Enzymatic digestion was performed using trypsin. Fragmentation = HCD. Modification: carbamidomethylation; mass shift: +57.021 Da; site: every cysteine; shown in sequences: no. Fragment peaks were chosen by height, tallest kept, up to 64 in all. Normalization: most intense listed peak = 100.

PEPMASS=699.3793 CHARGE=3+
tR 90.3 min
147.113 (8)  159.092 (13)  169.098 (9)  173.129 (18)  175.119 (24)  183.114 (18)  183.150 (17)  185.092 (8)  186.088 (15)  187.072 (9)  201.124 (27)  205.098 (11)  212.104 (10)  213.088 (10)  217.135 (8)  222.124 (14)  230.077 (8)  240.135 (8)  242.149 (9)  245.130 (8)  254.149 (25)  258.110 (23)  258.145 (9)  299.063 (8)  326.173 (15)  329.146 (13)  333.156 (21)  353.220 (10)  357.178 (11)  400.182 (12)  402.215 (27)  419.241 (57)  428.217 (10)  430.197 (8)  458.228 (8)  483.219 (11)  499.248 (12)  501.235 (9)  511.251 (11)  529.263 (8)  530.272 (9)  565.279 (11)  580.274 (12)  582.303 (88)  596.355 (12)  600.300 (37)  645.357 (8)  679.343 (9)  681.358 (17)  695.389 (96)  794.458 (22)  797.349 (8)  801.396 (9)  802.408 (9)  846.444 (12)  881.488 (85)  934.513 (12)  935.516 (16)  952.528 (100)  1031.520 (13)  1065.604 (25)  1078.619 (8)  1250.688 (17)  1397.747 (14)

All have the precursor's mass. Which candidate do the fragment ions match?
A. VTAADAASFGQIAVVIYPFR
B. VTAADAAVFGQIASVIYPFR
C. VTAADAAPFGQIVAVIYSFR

B; VTAADAAVFGQIASVIYPFR. Count of matched b and y ions: 9 for A, 16 for B and 5 for C.

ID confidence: 99%
Annotated peaks: 175.119 = y1 | 419.241 = y3 | 582.303 = y4 | 695.389 = y5 | 794.458 = y6 | 881.488 = y7 | 952.528 = y8 | 1065.604 = y9 | 1250.688 = y11 | 1397.747 = y12 | 201.124 = b2 | 458.228 = b5 | 529.263 = b6 | 600.300 = b7 | 846.444 = b9 | 1031.520 = b11 | 402.215 = y3-NH3 | 565.279 = y4-NH3 | 934.513 = y8-H2O | 183.114 = b2-H2O | 254.149 = b3-H2O | 511.251 = b6-H2O | 681.358 = b8-H2O | 173.129 = a2 | 186.088 = int. GQ | 187.072 = int. AD | 205.098 = int. FG | 217.135 = int. PF-CO | 240.135 = int. ASV-H2O | 242.149 = int. QI | 245.130 = int. PF | 258.110 = int. AAD | 258.145 = int. ASV | 329.146 = int. AADA | 333.156 = int. FGQ | 357.178 = int. DAAV